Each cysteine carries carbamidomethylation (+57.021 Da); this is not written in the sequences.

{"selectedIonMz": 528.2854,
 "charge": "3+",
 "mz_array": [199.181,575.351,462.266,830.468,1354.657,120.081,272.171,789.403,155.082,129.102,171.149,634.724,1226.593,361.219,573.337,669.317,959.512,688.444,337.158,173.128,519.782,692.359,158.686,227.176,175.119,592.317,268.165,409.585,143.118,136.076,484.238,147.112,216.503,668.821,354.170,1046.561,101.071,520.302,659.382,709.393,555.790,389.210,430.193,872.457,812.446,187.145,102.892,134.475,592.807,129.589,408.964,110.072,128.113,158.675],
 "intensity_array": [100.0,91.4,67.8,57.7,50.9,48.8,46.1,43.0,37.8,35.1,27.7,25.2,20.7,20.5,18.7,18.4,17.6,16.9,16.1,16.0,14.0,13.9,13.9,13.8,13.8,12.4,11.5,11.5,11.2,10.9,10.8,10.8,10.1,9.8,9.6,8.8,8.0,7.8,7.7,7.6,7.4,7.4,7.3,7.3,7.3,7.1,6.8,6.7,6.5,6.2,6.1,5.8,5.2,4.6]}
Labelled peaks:
mz,ion
175.119,y_1 +R
361.219,y_3 +SV
462.266,y_4 +T
575.351,y_5 +L
173.128,a_2
101.071,imm. Q
120.081,imm. F
Potential peptides:
- LSSGFQSSTLLTSVR	90%
Intensity explained: 25%; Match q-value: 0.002; Taxon: Homo sapiens; Measured neutral mass: 1581.834 Da; Residues whose order the peaks leave open: L1-L10, S13-V14

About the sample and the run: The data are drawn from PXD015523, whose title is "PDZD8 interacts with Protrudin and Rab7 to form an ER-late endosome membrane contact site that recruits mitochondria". organism=Homo sapiens. Enzymatic digestion was performed using trypsin. Instrument | Q Exactive Plus. Charge deconvolution was applied to those fragments whose charge was readable.